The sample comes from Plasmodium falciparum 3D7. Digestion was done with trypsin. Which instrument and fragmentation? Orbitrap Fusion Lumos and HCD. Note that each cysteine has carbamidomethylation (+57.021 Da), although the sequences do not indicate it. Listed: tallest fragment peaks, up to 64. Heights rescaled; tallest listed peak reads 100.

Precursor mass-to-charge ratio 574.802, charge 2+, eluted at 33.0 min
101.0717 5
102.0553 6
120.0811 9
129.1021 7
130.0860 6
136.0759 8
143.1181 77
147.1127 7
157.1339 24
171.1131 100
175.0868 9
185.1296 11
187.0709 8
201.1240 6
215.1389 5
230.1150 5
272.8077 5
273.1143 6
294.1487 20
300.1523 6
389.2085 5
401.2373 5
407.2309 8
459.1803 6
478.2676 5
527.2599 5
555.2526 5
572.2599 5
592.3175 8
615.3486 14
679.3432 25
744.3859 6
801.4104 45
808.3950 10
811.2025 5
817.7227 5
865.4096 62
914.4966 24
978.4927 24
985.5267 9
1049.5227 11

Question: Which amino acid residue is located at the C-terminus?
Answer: Residue: lysine (K).

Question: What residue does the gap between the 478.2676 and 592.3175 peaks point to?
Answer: Observed difference: 114.0499. Matching residue: asparagine (N). Residue mass: 114.0429.

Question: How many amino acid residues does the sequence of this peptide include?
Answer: Residues: 11.

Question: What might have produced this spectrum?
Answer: VALGESNALM[Oxidation]K
Estimated confidence: 0.99

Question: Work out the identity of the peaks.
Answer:
102.0553  immonium E
129.1021  y1-H2O
130.0860  y1-NH3
143.1181  a2
147.1127  y1
157.1339  int AL-CO
171.1131  b2
185.1296  int AL
187.0709  int GE
294.1487  y2
407.2309  y3
478.2676  y4
592.3175  y5
615.3486  y6-CH4SO
679.3432  y6
744.3859  y7-CH4SO
801.4104  y8-CH4SO
808.3950  y7
865.4096  y8
914.4966  y9-CH4SO
978.4927  y9
985.5267  y10-CH4SO
1049.5227  y10

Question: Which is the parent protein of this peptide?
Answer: Duffy binding-like merozoite surface protein (PF3D7_1035700, Q8IJ52), residues 220 to 230.

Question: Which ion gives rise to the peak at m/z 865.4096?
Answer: The annotation at m/z 865.4096 is y8, which stands for the last 8 residues (GESNALMK), charge 1+.

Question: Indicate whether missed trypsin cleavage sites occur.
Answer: Missed cleavages: none.

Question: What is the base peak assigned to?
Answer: The m/z 171.1131 peak is b2, meaning the first 2 residues (VA), charge 1+.